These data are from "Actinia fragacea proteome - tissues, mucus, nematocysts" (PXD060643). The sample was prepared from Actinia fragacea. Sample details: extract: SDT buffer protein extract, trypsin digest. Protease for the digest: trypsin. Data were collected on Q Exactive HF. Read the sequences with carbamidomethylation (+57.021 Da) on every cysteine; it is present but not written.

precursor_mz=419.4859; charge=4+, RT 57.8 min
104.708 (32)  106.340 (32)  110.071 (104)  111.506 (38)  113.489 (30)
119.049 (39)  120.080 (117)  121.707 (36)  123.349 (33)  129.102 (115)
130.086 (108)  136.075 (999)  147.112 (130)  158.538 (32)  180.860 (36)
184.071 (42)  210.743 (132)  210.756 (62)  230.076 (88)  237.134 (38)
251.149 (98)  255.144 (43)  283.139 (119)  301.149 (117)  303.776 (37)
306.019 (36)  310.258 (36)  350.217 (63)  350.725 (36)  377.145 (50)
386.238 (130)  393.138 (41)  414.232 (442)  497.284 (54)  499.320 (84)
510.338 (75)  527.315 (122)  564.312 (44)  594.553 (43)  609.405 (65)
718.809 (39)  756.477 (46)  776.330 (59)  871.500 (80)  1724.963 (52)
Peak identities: 110.071 (imm(H)) | 120.080 (imm(F)) | 129.102 (y_1-H2O) | 130.086 (y_1-NH3) | 136.075 (imm(Y)) | 147.112 (y_1) | 230.076 (int ND) | 237.134 (int VH) | 251.149 (int HL) | 283.139 (b_3-H2O) | 301.149 (b_3) | 350.217 (int VHL) | 377.145 (int NDF) | 386.238 (a_4) | 393.138 (int YND) | 414.232 (b_4) | 497.284 (int FVHL) | 499.320 (a_5) | 510.338 (y_4) | 527.315 (b_5) | 609.405 (y_5) | 756.477 (y_6) | 871.500 (y_7)
Leading candidate: KGDILYNDFVHLIK (confidence 99%)
Modifications: none
Precursor error: +0.2 ppm
Matched intensity: 77%
Bonds covered: 8 of 13
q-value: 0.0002
Source protein: Myosin regulatory light polypeptide 9-like (LOC116288977, A0A6P8H882)
Precursor neutral mass: 1673.914 Da
Stretches of unproven order: K1-D3, Y6-N7, H11-I13